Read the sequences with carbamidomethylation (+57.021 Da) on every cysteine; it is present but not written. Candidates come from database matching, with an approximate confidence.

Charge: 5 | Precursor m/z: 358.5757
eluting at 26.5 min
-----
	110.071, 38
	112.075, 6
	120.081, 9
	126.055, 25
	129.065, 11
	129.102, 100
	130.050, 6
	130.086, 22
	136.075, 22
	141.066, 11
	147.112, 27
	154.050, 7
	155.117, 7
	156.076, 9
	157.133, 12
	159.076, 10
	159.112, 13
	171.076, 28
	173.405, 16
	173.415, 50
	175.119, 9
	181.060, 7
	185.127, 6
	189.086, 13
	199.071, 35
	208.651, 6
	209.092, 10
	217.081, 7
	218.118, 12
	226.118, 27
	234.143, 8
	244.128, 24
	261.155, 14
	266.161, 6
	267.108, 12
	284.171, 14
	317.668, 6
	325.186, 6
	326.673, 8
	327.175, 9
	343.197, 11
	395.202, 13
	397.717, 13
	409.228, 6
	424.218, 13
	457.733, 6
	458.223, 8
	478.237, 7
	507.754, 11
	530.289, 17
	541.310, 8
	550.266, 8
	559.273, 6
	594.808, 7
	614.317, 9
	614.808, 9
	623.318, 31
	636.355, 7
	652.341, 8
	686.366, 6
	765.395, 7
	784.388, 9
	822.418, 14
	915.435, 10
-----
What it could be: {"ESESVDKVMDQKEHK": "99%"}
Modified residues: none; Chemical formula: C73H121N21O29S; Precursor mass error: +3.4 ppm; Explained intensity: 38%; Backbone bonds with an ion: 7 of 14; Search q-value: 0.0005; From protein: Heterogeneous nuclear ribonucleoprotein D0 (HNRNPD, Q14103); Precursor neutral mass: 1787.842 Da
Fragment ions:
-----
	110.071, 38 imm H
	112.075, 6 ?
	120.081, 9 ?
	126.055, 25 ?
	129.065, 11 ?
	129.102, 100 y1-H2O
	130.050, 6 ?
	130.086, 22 y1-NH3
	136.075, 22 ?
	141.066, 11 ?
	147.112, 27 y1
	154.050, 7 ?
	155.117, 7 ?
	156.076, 9 ?
	157.133, 12 ?
	159.076, 10 ?
	159.112, 13 ?
	171.076, 28 ?
	173.405, 16 ?
	173.415, 50 ?
	175.119, 9 ?
	181.060, 7 ?
	185.127, 6 ?
	189.086, 13 a2
	199.071, 35 b2-H2O
	208.651, 6 ?
	209.092, 10 ?
	217.081, 7 b2
	218.118, 12 ?
	226.118, 27 ?
	234.143, 8 ?
	244.128, 24 ?
	261.155, 14 ?
	266.161, 6 y2-H2O
	267.108, 12 ?
	284.171, 14 y2
	317.668, 6 ?
	325.186, 6 ?
	326.673, 8 y5-NH3++
	327.175, 9 ?
	343.197, 11 internal VDK
	395.202, 13 y3-H2O
	397.717, 13 ?
	409.228, 6 ?
	424.218, 13 ?
	457.733, 6 ?
	458.223, 8 y7++
	478.237, 7 ?
	507.754, 11 y8++
	530.289, 17 ?
	541.310, 8 y4
	550.266, 8 ?
	559.273, 6 ?
	594.808, 7 ?
	614.317, 9 ?
	614.808, 9 ?
	623.318, 31 ?
	636.355, 7 ?
	652.341, 8 y5-NH3
	686.366, 6 ?
	765.395, 7 ?
	784.388, 9 y6
	822.418, 14 ?
	915.435, 10 y7
-----

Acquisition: Taxonomy: Homo sapiens. Digestion enzyme: trypsin. Instrument used: Orbitrap Fusion. Fragmentation used: HCD.